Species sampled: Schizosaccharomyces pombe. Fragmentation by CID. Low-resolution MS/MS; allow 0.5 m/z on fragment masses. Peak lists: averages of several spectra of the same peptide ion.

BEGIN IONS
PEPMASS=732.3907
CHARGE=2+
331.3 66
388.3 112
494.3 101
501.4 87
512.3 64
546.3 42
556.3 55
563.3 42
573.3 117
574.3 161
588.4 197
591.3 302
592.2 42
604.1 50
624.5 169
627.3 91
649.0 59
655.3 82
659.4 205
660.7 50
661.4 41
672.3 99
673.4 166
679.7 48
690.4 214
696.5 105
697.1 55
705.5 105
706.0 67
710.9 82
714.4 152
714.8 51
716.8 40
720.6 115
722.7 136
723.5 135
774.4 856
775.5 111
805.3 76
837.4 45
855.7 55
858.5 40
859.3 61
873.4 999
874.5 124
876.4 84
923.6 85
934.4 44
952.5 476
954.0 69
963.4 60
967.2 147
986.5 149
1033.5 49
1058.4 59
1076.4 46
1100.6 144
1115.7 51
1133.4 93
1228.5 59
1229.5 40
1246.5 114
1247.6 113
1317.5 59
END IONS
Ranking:
- SEFNLVDASLGLAK, probability 0.99
PTMs: none | Monoisotopic mass: 1462.7668 Da | Bonds covered: 12 of 13 | Organism: Schizosaccharomyces pombe
What each peak is: {"y9": 873.4, "y8": 774.4, "b5": 591.3, "b6": 690.4, "y7": 659.4, "y6": 588.4, "y12++": 624.5, "b6-NH3": 673.4, "b5-NH3": 574.3, "y10": 986.5, "y11": 1100.6, "y9 isotope": 874.5, "b5-H2O": 573.3, "b12": 1246.5, "y4": 388.3, "y8 isotope": 775.5, "b6-H2O": 672.3, "b11": 1133.4, "y5": 501.4, "b8": 876.4, "b7": 805.3, "y3": 331.3, "b8-NH3": 859.3, "b9": 963.4, "b13": 1317.5, "b12-H2O": 1228.5, "b10-H2O": 1058.4, "b11-H2O": 1115.7, "b10": 1076.4, "b5 isotope": 592.2, "a5": 563.3, "b8-H2O": 858.5}